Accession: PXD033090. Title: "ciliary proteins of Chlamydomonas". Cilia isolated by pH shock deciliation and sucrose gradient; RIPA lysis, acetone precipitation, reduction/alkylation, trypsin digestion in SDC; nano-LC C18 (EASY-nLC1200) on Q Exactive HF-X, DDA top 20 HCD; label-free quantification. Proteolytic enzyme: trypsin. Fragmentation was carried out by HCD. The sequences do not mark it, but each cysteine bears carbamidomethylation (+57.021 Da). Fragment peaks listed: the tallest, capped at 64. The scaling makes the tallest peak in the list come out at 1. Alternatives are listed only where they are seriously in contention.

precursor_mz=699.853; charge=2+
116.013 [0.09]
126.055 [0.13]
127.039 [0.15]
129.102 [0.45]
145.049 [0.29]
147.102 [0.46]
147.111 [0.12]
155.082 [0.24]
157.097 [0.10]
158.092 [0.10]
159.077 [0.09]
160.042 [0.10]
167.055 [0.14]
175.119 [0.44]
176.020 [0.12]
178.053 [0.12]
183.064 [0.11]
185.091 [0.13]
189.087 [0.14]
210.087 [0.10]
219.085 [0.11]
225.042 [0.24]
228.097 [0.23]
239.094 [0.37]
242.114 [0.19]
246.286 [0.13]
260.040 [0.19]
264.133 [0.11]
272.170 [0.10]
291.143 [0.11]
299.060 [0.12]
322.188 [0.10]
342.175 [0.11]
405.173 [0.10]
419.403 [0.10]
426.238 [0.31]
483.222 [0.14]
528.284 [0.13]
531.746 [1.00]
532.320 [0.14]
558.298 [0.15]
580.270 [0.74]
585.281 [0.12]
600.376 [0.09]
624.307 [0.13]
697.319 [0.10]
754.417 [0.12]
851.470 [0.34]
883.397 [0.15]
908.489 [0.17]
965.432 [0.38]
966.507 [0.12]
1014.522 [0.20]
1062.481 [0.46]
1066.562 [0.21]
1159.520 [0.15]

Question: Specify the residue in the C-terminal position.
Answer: The residue is arginine (R).

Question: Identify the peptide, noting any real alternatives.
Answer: TSGSTGGPPVASGAPR
Est. probability: 0.99
Other candidates: nothing close

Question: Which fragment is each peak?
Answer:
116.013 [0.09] n/a
126.055 [0.13] n/a
127.039 [0.15] n/a
129.102 [0.45] n/a
145.049 [0.29] n/a
147.102 [0.46] n/a
147.111 [0.12] n/a
155.082 [0.24] n/a
157.097 [0.10] n/a
158.092 [0.10] y1-NH3
159.077 [0.09] n/a
160.042 [0.10] n/a
167.055 [0.14] n/a
175.119 [0.44] y1
176.020 [0.12] n/a
178.053 [0.12] n/a
183.064 [0.11] n/a
185.091 [0.13] n/a
189.087 [0.14] b2
210.087 [0.10] n/a
219.085 [0.11] n/a
225.042 [0.24] n/a
228.097 [0.23] b3-H2O
239.094 [0.37] n/a
242.114 [0.19] n/a
246.286 [0.13] n/a
260.040 [0.19] n/a
264.133 [0.11] n/a
272.170 [0.10] y2
291.143 [0.11] n/a
299.060 [0.12] n/a
322.188 [0.10] n/a
342.175 [0.11] n/a
405.173 [0.10] n/a
419.403 [0.10] n/a
426.238 [0.31] y9++
483.222 [0.14] n/a
528.284 [0.13] n/a
531.746 [1.00] n/a
532.320 [0.14] n/a
558.298 [0.15] y6
580.270 [0.74] n/a
585.281 [0.12] n/a
600.376 [0.09] n/a
624.307 [0.13] n/a
697.319 [0.10] n/a
754.417 [0.12] y8
851.470 [0.34] y9
883.397 [0.15] n/a
908.489 [0.17] y10
965.432 [0.38] n/a
966.507 [0.12] n/a
1014.522 [0.20] n/a
1062.481 [0.46] n/a
1066.562 [0.21] y12
1159.520 [0.15] n/a

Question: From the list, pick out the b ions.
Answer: b2.